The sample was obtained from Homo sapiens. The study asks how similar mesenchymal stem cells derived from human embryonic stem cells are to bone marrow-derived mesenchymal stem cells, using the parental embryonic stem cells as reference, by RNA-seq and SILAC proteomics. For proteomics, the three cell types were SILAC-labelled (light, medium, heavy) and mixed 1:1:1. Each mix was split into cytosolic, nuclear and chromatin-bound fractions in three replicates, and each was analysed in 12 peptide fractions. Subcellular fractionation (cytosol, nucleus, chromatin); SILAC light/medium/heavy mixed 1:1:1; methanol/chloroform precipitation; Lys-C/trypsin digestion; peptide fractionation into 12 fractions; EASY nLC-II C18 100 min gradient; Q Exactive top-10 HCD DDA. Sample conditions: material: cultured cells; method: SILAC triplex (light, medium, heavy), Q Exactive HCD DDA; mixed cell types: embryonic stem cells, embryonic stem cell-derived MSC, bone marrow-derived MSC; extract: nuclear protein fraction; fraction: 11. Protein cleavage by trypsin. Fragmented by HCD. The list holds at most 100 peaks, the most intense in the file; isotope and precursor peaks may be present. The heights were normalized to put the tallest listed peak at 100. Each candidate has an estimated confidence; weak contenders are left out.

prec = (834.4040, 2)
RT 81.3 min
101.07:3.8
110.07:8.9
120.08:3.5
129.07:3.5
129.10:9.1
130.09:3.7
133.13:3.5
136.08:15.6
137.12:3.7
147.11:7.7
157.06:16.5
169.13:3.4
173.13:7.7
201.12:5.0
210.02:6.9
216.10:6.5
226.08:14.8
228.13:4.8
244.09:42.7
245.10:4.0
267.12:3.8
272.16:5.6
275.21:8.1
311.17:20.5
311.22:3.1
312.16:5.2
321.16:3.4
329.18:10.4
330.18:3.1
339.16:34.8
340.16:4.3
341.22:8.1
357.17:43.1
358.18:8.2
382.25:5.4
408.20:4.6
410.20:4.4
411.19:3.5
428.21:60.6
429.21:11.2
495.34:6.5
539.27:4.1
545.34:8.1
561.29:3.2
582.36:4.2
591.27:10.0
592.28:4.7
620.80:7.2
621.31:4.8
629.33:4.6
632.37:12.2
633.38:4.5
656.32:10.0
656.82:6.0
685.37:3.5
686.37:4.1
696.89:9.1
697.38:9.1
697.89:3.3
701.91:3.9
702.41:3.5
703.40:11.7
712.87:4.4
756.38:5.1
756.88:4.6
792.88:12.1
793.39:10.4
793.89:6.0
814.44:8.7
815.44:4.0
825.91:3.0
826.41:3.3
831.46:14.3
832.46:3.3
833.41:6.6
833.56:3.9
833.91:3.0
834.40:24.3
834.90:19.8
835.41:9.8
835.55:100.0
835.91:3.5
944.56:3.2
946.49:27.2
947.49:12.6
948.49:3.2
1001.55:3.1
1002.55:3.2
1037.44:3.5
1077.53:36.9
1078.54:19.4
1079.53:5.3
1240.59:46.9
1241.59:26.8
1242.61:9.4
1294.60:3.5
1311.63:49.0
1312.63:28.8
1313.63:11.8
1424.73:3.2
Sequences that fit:
1) [Acetyl]-NSIAYMDQASGNVKK, probability 0.99
Precursor error: -3.0 ppm | Matched intensity: 71% | Backbone bonds with an ion: 12 of 14 | Source protein: Collagen alpha-1(III) chain (COL3A1, P02461) | Position in protein: 1374-1388 | Protein's organism: Homo sapiens | Stretches of unproven order: G11-V13
Peak annotations:
147.11: y1
275.21: y2
545.34: y5
632.37: y6
703.40: y7
831.46: y8
946.49: y9
1077.53: y10
539.27: y10^2+
1240.59: y11
620.80: y11^2+
1311.63: y12
656.32: y12^2+
1424.73: y13
712.87: y13^2+
756.38: y14^2+
157.06: b1
244.09: b2
357.17: b3
428.21: b4
591.27: b5
129.10: y1-18
130.09: y1-17
814.44: y8-17
1294.60: y12-17
226.08: b2-18
339.16: b3-18
410.20: b4-18
411.19: b4-17
129.07: a1
216.10: a2
329.18: a3
834.40: precursor^2+
173.13: internal SI-28
201.12: internal SI
272.16: internal SIA
101.07: imm(Q)
136.08: imm(Y)
245.10: b2 isotope
330.18: a3 isotope
358.18: b3 isotope
429.21: b4 isotope
592.28: b5 isotope
621.31: y11^2+ isotope
633.38: y6 isotope
656.82: y12^2+ isotope
756.88: y14^2+ isotope
815.44: y8-17 isotope
832.46: y8 isotope
834.90: precursor^2+ isotope
947.49: y9 isotope
948.49: y9 2nd isotope
1078.54: y10 isotope
1241.59: y11 isotope
1242.61: y11 2nd isotope
1312.63: y12 isotope
1313.63: y12 2nd isotope